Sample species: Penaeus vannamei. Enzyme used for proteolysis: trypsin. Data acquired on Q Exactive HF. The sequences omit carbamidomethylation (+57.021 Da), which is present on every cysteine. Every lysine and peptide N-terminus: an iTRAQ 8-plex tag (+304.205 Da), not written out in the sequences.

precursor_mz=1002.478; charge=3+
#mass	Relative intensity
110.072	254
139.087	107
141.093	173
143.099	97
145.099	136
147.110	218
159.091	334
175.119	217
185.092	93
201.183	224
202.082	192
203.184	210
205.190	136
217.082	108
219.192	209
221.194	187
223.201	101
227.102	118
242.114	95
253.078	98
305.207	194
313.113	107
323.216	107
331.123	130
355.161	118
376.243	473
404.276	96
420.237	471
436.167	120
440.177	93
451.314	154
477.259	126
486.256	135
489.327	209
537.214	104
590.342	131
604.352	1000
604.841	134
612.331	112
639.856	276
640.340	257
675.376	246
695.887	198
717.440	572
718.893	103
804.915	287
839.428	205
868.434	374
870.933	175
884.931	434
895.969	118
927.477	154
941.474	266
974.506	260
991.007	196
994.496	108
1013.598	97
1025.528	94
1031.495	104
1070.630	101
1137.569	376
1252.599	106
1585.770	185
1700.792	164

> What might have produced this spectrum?
AIDIPAQGHAASGDCIVSGWGTTSEGGS, probability 99%

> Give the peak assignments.
immonium H = 110.072 | immonium W = 159.091 | y3-H2O = 202.082 | internal-SE = 217.082 | y4-H2O = 331.123 | y5 = 436.167 | b2 = 489.327 | y6 = 537.214 | b3 = 604.352 | b10 2+ = 639.856 | b11 2+ = 675.376 | b4 = 717.440 | b12 2+ = 718.893 | b14 2+ = 804.915 | b15 2+ = 884.931 | b16 2+ = 941.474 | b17 2+ = 991.007 | b7 = 1013.598 | b18-H2O 2+ = 1025.528

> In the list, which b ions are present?
b2, b3, b4, b7, b10, b11, b12, b14, b15, b16 and b17.

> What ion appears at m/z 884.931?
The ion b15 2+ gives the peak at m/z 884.931; it corresponds to the first 15 residues (AIDIPAQGHAASGDC), charge 2+.